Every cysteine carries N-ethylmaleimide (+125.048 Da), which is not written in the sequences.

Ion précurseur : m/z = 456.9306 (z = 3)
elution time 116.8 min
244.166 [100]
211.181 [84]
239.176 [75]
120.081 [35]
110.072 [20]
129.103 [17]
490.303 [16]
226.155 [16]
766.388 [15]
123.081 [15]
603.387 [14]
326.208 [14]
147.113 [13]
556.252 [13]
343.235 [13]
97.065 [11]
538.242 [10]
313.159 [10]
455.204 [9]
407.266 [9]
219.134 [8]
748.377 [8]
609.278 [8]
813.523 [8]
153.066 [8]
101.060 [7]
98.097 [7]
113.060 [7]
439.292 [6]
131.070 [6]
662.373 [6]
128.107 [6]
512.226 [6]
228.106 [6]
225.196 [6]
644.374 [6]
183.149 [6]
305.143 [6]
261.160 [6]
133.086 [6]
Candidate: [Acetyl]-AGFHTPLLFVPK
Confidence in the match: likely, 80%
Precursor neutral mass: 1367.770 Da
Assignments:
| m/z | ion |
|---|---|
| 244.166 | y2 |
| 120.081 | immonium F |
| 110.072 | immonium H |
| 129.103 | y1-H2O |
| 490.303 | y4 |
| 226.155 | y2-H2O |
| 766.388 | b7 |
| 603.387 | y5 |
| 326.208 | y3-NH3 |
| 147.113 | y1 |
| 556.252 | b5 |
| 343.235 | y3 |
| 538.242 | b5-H2O |
| 455.204 | b4 |
| 407.266 | y7^2+ |
| 748.377 | b7-H2O |
| 813.523 | y7 |
| 153.066 | b2-H2O |
| 228.106 | b4^2+ |
| 261.160 | internal LF |

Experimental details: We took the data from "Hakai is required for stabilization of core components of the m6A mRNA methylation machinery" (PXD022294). Source species: Drosophila melanogaster. Conditions of this sample: strain: S2R+; material: cells; silac mix: Hakai knockdown (heavy) vs lacZ control knockdown (light), forward. The sample was digested using trypsin. The measurements used Q Exactive Plus as the mass spectrometer and HCD for fragmentation.